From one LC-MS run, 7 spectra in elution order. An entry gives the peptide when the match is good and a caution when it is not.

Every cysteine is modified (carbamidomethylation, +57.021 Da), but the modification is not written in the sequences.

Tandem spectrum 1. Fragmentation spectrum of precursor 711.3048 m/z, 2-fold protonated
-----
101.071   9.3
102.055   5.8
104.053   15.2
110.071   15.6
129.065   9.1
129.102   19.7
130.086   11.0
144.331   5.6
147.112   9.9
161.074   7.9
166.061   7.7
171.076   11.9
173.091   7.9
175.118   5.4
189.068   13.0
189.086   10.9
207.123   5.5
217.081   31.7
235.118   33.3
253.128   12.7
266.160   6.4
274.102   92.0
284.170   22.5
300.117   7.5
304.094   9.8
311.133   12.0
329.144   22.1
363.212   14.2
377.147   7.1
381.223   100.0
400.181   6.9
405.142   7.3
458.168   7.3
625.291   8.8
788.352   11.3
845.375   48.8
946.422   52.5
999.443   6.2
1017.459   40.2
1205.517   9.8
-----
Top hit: TDGMATGYEDPHK [high, 99%]
Chemical formula: C59H88N16O23S
Precursor error: +1.5 ppm
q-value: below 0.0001
Peak assignments: 147.112: y1, 284.170: y2, 381.223: y3, 625.291: y5, 788.352: y6, 845.375: y7, 946.422: y8, 1017.459: y9, 1205.517: y11, 217.081: b2, 274.102: b3, 405.142: b4, 129.102: y1-18, 130.086: y1-17, 266.160: y2-18, 363.212: y3-18, 999.443: y9-18, 458.168: b5-18, 189.086: a2, 377.147: a4, 161.074: internal-GM-28, 173.091: internal-AT, 189.068: internal-GM, 207.123: internal-PH-28, 235.118: internal-PH, 304.094: internal-DGM, 102.055: imm(E), 104.053: imm(M), 110.071: imm(H)

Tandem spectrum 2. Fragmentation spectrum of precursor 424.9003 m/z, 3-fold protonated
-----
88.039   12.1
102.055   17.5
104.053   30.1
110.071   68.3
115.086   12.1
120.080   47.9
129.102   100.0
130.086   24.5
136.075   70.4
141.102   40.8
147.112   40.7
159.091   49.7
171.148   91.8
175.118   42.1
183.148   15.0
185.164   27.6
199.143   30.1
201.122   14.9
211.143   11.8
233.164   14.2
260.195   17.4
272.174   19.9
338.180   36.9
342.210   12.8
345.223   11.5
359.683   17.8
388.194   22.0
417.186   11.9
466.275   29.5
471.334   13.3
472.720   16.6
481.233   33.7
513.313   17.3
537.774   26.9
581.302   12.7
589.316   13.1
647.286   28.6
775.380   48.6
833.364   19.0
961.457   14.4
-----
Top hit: unknown

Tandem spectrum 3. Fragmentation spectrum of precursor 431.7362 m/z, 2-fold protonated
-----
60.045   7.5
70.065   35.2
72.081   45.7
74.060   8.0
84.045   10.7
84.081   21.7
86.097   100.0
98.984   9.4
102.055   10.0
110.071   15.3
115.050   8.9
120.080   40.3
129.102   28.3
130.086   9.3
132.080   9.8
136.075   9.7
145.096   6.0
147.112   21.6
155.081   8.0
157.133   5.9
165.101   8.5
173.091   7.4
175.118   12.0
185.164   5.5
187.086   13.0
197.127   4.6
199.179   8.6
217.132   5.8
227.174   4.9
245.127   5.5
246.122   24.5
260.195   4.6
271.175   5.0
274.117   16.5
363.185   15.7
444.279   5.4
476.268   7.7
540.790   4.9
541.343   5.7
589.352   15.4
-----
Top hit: SWIISEK [fairly high, 85%]; else SWLLSEK [very low, 10%]
Chemical formula: C40H63N9O12
Precursor error: -2.1 ppm
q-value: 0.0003
Peak assignments (best match): 147.112: y1, 363.185: y3, 476.268: y4, 589.352: y5, 274.117: b2, 129.102: y1-18, 130.086: y1-17, 60.045: a1, 246.122: a2, 84.045: imm(E-18), 84.081: imm(K-17), 86.097: imm(L/I), 102.055: imm(E)

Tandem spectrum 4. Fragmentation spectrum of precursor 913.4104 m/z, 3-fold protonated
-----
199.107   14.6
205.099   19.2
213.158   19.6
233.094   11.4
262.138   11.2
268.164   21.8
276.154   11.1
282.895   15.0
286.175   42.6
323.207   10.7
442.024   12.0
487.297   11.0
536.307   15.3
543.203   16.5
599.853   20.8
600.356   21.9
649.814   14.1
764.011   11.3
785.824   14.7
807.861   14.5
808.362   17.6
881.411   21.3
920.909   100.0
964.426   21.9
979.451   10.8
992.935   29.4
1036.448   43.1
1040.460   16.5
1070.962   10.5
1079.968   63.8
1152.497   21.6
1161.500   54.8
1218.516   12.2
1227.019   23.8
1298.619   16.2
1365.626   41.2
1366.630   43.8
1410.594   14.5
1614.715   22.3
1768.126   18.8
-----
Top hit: LATMYSSGSPEGGSDSSESRSEFLEK [fairly high, 90%]
Chemical formula: C113H176N30O47S
Precursor error: +2.5 ppm
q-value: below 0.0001
Peak assignments: 276.154: y2, 536.307: y4, 1298.619: y11, 649.814: y11^2+, 1614.715: y15, 807.861: y15^2+, 920.909: y17^2+, 964.426: y18^2+, 992.935: y19^2+, 1036.448: y20^2+, 1079.968: y21^2+, 1161.500: y22^2+, 1227.019: y23^2+, 286.175: b3, 1070.962: y21-18^2+, 1152.497: y22-18^2+, 1218.516: y23-17^2+, 268.164: b3-18, 205.099: internal-TM-28, 233.094: internal-TM, 543.203: internal-PEGGSD, 808.362: y15^2+ iso1

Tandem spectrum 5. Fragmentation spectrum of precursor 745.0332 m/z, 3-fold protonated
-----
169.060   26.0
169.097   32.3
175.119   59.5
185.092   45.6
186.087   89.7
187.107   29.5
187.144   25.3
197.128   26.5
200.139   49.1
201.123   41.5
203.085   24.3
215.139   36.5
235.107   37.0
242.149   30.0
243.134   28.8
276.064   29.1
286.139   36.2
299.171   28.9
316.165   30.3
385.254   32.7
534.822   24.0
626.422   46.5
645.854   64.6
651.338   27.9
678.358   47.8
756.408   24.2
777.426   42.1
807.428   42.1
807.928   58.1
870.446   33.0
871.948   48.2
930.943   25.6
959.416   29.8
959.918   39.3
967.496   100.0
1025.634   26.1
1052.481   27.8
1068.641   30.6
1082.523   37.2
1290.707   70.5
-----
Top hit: VHGPSTVVCDVDPNSLYAFR [fairly high, 90%]
Chemical formula: C98H149N27O31S
Precursor error: +6.5 ppm
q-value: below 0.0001
Peak assignments: 175.119: y1, 756.408: y6, 870.446: y7, 967.496: y8, 1082.523: y9, 678.358: b7, 777.426: b8, 1052.481: b10, 286.139: internal-PST

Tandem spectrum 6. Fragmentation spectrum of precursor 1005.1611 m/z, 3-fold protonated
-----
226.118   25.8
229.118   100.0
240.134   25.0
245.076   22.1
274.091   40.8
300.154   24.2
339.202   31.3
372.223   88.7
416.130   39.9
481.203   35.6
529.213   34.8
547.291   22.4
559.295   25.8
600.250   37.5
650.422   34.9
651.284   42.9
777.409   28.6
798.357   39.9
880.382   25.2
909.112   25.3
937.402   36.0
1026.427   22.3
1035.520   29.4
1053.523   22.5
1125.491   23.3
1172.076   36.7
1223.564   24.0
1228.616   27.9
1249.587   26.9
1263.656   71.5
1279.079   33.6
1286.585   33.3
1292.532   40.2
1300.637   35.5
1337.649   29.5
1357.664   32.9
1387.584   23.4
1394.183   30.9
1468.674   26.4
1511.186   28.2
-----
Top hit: DLANGSLSWAEVESKYPIFEGQETSKK [fairly high, 90%]
Chemical formula: C134H205N33O46
Precursor error: -3.4 ppm
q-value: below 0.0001
Peak assignments: 777.409: y7, 1053.523: y9, 1263.656: y11, 1035.520: y18^2+, 1172.076: y20^2+, 1228.616: y21^2+, 1300.637: y23^2+, 1357.664: y24^2+, 229.118: b2, 300.154: b3

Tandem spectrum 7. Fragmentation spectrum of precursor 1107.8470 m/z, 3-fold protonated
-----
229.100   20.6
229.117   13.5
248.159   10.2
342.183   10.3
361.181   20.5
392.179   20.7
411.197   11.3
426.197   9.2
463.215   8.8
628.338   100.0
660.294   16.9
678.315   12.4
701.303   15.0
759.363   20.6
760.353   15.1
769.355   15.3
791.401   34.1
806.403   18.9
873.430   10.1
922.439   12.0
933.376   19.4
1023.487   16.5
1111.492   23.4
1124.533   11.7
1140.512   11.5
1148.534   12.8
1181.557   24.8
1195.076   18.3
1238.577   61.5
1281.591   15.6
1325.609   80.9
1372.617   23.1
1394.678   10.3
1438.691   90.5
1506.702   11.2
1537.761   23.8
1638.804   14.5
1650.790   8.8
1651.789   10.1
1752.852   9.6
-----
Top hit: PMLCGGTSEPAAADAEIQQLCDTVKTEAETK [low, 60%]
Peak assignments: 248.159: y2, 1281.591: y11, 1394.678: y12, 1650.790: y14, 1195.076: y22^2+, 229.100: b2, 342.183: b3, 933.376: b9, 873.430: y15-18^2+, 1651.789: y14 iso1

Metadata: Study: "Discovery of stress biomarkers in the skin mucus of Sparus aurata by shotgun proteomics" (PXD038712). Organism: Sparus aurata. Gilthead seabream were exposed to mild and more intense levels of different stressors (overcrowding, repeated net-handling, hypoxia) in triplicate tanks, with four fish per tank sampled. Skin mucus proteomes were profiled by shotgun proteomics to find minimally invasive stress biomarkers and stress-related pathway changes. Experimental condition: material: skin mucus; treatment: hypoxia. Proteins were cut into peptides with trypsin. Measured on Q Exactive.